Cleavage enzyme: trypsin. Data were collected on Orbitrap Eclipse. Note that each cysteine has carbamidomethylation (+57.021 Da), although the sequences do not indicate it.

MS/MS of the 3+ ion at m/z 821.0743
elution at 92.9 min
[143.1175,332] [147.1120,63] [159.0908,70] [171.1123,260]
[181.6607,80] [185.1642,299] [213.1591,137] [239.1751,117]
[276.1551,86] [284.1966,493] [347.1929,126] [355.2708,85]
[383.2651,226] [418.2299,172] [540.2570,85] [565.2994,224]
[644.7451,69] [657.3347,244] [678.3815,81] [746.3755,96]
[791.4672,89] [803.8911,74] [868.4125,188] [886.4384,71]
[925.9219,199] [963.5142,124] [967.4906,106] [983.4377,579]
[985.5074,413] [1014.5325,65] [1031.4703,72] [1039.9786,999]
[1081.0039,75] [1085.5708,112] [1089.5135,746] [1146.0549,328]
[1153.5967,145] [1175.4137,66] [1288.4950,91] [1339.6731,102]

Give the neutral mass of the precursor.
The calculation (m/z − 1.00728) × 3 returns 2460.201 Da.

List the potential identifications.
- AVIVIDDEDRENEGDLIFAAEK (prob. 99%)

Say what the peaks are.
143.1175 a2
147.1120 y1
171.1123 b2
185.1642 internal VI-CO
213.1591 internal VI
276.1551 y2
284.1966 b3
347.1929 y3
355.2708 a4
383.2651 b4
418.2299 y4
565.2994 y5
678.3815 y6
746.3755 y13^2
791.4672 y7
803.8911 y14^2
868.4125 y15^2
925.9219 y16^2
963.5142 y9
983.4377 y17^2
1031.4703 y18-NH3^2
1039.9786 y18^2
1081.0039 y19-NH3^2
1089.5135 y19^2
1146.0549 y20^2
Looks chimeric with: EQPHPSPIVPAWGQV, charge 2, m/z 821.42; its peaks: y6 657.3347, b8 886.4384, b9 985.5074, b11 1153.5967, b12 1339.6731